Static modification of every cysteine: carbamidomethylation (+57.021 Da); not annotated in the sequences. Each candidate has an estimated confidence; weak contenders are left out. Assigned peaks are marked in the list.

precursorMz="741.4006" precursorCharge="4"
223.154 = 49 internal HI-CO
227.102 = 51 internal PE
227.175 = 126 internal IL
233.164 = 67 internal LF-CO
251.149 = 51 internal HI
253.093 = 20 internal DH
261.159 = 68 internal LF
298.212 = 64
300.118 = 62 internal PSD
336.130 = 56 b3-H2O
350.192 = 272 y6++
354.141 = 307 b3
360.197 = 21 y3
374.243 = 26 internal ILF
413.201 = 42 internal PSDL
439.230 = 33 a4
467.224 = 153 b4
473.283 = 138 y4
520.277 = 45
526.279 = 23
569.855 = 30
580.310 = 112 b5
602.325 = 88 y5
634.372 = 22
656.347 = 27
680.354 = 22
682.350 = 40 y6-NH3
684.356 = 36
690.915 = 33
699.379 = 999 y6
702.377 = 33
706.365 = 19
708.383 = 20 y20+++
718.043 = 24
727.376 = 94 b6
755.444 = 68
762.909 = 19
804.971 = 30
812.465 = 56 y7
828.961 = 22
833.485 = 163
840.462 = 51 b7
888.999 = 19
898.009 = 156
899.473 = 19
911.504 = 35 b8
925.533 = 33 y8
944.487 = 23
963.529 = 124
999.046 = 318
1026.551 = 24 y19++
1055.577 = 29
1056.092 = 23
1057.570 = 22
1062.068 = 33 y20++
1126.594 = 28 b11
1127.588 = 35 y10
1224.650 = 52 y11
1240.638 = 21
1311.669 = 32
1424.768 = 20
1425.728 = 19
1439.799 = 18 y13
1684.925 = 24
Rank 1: TDHILFIASGAFHLSKPSDLIPELQGR [99%]
Chemical formula: C135H212N36O39 | Bonds covered: 16 of 26 | Species: Cupriavidus metallidurans

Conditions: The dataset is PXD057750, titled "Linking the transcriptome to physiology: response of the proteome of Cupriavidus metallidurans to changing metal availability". Taxonomy: Cupriavidus metallidurans CH34. Sample conditions: medium: Tris-buffered mineral salt medium with sodium gluconate. Digestion enzyme: trypsin. Fragmentation by HCD; spectra measured on Orbitrap Exploris 480.